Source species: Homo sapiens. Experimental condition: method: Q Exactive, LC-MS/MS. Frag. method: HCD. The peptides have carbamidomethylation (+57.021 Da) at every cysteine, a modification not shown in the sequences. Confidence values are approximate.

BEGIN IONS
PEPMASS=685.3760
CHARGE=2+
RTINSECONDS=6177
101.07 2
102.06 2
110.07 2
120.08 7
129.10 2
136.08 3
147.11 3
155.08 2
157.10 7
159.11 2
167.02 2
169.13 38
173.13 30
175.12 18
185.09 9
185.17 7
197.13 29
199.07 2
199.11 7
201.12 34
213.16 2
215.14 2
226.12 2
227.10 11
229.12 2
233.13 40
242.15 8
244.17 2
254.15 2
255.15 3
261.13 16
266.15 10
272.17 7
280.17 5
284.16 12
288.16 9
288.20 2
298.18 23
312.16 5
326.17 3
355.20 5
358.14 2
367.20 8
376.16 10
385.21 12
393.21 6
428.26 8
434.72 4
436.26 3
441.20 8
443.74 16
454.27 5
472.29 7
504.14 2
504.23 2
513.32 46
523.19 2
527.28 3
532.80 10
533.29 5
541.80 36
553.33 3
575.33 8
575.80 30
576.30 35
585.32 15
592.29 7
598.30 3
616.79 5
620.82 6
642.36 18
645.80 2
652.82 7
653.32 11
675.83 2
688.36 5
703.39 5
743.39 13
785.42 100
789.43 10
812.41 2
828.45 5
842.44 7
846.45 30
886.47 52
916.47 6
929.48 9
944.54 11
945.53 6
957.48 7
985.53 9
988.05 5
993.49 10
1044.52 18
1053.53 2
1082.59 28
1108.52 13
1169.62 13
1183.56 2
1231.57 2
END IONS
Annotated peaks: {"y7+": 785.42, "y8+": 886.47, "int PV-CO": 169.13, "y10++": 541.80, "y11-H2O++": 576.30, "b2+": 201.12, "a2+": 173.13, "int PV": 197.13, "y10+": 1082.59, "int LSP": 298.18, "y1+": 175.12, "y8++": 443.74, "y11+": 1169.62, "b4+": 385.21, "int SPV": 284.16, "int SPV-H2O": 266.15, "y10-H2O++": 532.80, "y9+": 985.53, "int SP": 185.09, "b3+": 288.16, "b4-H2O+": 367.20, "int SP-CO": 157.10, "y4+": 472.29, "int TP": 199.11, "y2+": 272.17, "y7++": 393.21, "y6+": 688.36, "y10-NH3++": 533.29, "int LSP-H2O": 280.17, "y2-NH3+": 255.15, "imm. E": 102.06}
Rank 1: SLSPVTPSESLPR
P(correct): 0.99
Alternative assignments: -
Molecular formula: C59H100N16O21 | Monoisotopic mass: 1368.7249 Da | Precursor mass error: +9.2 ppm | From protein: CXXC-type zinc finger protein 1 (CXXC1, Q9P0U4) | Protein positions: 222-234 | Residues the ladder does not order: S1-L2, S8-E9, S10-L11